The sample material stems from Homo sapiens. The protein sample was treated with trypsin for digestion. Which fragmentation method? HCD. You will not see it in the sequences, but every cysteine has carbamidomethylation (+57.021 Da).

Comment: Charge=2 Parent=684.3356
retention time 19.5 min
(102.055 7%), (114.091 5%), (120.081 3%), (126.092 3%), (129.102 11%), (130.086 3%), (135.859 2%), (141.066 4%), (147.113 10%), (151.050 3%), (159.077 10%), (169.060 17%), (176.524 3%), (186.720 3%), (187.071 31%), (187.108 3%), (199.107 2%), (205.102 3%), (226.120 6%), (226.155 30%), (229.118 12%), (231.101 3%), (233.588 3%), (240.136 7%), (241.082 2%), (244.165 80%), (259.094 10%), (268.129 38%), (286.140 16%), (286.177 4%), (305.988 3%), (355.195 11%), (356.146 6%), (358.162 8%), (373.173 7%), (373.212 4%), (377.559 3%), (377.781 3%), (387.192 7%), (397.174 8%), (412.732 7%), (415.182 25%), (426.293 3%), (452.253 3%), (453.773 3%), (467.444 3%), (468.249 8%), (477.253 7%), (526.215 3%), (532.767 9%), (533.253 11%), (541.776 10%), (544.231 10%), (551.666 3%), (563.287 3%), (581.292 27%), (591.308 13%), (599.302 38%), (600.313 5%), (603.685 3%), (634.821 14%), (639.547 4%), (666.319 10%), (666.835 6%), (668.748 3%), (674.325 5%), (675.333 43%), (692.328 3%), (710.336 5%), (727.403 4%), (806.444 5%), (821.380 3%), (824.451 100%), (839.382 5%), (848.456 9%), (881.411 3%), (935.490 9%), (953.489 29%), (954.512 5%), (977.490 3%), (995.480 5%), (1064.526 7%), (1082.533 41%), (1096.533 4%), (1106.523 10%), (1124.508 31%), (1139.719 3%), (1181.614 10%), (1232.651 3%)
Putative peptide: [+42.0106]-GSVEEPKPEEPK (firm, 99%)
Molecular formula: C59H94N14O23 | Theoretical neutral mass: 1366.6616 Da | Precursor error: -3.6 ppm | Intensity explained: 81% | Species: Homo sapiens | Neutral mass: 1366.657 Da | Residues whose order the peaks leave open: P8-E9
Peak annotations: 102.06: Imm-E | 129.10: y1-H2O+ | 130.09: y1-NH3+ | 147.11: y1+ | 159.08: a2+ | 169.06: b2-H2O+ | 187.07: b2+ | 187.11: int. SV | 226.16: y2-H2O+ | 229.12: int. VE | 241.08: int. EE-H2O | 244.17: y2+ | 259.09: int. EE | 268.13: b3-H2O+ | 286.14: b3+ | 355.20: y3-H2O+ | 356.15: int. EEP | 358.16: int. VEE | 373.21: y3+ | 397.17: b4-H2O+ | 412.73: y7++ | 415.18: b4+ | 452.25: int. EPKP | 468.25: y8-H2O++ | 477.25: y8++ | 526.22: b5-H2O+ | 532.77: y9-H2O++ | 533.25: y9-NH3++ | 541.78: y9++ | 544.23: b5+ | 581.29: y5-H2O+ | 591.31: y10++ | 599.30: y5+ | 634.82: y11++ | 675.33: p-H2O++ | 727.40: y6+ | 806.44: y7-H2O+ | 824.45: y7+ | 935.49: y8-H2O+ | 953.49: y8+ | 995.48: b9+ | 1064.53: y9-H2O+ | 1082.53: y9+ | 1124.51: b10+ | 1181.61: y10+